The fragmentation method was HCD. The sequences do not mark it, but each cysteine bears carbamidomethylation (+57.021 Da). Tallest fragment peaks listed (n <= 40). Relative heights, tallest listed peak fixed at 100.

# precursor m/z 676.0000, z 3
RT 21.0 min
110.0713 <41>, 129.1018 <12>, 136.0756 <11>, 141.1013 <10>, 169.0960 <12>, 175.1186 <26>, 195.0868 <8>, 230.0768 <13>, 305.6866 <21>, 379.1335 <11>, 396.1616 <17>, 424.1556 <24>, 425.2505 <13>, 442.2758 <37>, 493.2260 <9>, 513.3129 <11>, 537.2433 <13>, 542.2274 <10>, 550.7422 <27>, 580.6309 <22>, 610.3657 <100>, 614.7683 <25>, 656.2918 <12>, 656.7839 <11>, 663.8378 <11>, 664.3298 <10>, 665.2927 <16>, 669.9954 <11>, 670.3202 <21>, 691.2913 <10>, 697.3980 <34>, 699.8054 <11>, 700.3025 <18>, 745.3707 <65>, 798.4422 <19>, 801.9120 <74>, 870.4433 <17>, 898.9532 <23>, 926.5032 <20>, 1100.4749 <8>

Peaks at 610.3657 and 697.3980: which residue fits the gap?
Subtraction gives 87.0323, which matches the residue mass of serine (S) (87.0320).

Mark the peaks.
y(1) = 175.1186, y(4) = 442.2758, y(5) = 513.3129, y(6) = 610.3657, y(6)(2+) = 305.6866, y(7) = 697.3980, y(8) = 798.4422, y(9) = 926.5032, y(12)(2+) = 663.8378, y(13)(2+) = 745.3707, y(14)(2+) = 801.9120, y(15)(2+) = 870.4433, y(15)(3+) = 580.6309, y(16)(2+) = 898.9532, b(2) = 230.0768, b(4) = 424.1556, b(5) = 537.2433, b(6) = 700.3025, b(8)(2+) = 493.2260, b(9) = 1100.4749, b(9)(2+) = 550.7422, b(10)(2+) = 614.7683, b(11)(2+) = 665.2927, y(4)-17 = 425.2505, b(9)-17(2+) = 542.2274, b(11)-18(2+) = 656.2918, b(11)-17(2+) = 656.7839, b(12)-18(2+) = 699.8054, a(4) = 396.1616, precursor-18(3+) = 669.9954, precursor-17(3+) = 670.3202, PA-28 internal = 141.1013, PA internal = 169.0960, GH internal = 195.0868, Imm-H = 110.0713, Imm-Y = 136.0756

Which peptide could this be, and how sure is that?
- DNGHLYREDQTSPAPGLR (90%)